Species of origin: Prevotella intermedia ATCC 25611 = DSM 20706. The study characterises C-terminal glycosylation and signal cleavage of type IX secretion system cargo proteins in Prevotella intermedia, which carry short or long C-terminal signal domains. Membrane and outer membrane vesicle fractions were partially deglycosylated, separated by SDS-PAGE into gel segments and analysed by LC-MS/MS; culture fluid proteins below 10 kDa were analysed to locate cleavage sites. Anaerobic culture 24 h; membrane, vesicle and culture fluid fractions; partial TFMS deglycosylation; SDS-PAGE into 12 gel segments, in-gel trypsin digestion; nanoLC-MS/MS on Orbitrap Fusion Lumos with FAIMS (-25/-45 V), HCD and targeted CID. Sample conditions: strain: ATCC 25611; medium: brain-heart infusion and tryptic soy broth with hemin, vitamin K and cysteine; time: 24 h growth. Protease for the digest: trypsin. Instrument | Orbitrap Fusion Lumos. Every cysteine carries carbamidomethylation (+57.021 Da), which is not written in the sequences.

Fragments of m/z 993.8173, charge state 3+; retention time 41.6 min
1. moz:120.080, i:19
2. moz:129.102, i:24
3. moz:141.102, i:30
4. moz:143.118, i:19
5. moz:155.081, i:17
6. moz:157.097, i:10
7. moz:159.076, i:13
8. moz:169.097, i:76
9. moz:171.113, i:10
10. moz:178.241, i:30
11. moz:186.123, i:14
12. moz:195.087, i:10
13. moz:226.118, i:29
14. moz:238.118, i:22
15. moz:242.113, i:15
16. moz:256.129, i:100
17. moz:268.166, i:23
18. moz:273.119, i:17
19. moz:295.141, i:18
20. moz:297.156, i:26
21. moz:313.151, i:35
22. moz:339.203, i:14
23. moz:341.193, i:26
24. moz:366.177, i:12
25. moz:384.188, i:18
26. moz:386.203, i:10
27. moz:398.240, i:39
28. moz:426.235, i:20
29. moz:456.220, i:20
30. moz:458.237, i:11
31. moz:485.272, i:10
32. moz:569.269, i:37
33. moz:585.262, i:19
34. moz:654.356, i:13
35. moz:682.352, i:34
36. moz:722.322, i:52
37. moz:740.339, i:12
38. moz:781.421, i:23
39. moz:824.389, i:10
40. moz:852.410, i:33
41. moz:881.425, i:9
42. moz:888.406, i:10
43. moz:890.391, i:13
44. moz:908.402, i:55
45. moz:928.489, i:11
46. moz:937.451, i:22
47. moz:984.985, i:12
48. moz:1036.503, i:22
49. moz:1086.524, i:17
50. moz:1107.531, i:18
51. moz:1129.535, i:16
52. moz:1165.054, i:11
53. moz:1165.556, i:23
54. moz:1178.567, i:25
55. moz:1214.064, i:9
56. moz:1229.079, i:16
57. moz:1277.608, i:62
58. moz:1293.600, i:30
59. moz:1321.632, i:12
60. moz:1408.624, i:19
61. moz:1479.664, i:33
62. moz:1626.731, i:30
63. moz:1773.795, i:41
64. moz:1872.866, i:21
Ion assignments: imm(F) = 120.080, y1-H2O = 129.102, internal PA-CO = 141.102, a2 = 143.118, internal PG = 155.081, internal AS = 159.076, internal PA = 169.097, b2 = 171.113, internal GH = 195.087, internal PGA = 226.118, internal PAS-H2O = 238.118, internal SPG = 242.113, internal PAS = 256.129, b3 = 268.166, internal SGQ = 273.119, internal PGAA = 297.156, internal ASPG = 313.151, b4 = 339.203, y3 = 341.193, internal PGAAS = 384.188, internal SGQI = 386.203, a5 = 398.240, b5 = 426.235, y4 = 456.220, y5 = 585.262, y6 = 722.322, y13(2+) = 740.339, y7-H2O = 890.391, y7 = 908.402, y8 = 1036.503, y9 = 1107.531, y20(2+) = 1129.535, y21(2+) = 1165.054, y21(2+) isotope = 1165.556, y10 = 1178.567, y23(2+) = 1229.079, y24(2+) = 1277.608, y11 = 1293.600, y12 = 1408.624, y13 = 1479.664, y14 = 1626.731, y15 = 1773.795, y16 = 1872.866
Candidate peptides: {"GLPASPGAASGQIVFFADDAAKWHEDGHK": "99%"}
Modifications: none
Elemental formula: C134H195N37O41
Matched intensity: 76%
Bond coverage: 21 of 28
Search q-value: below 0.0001
Observed mass: 2978.430 Da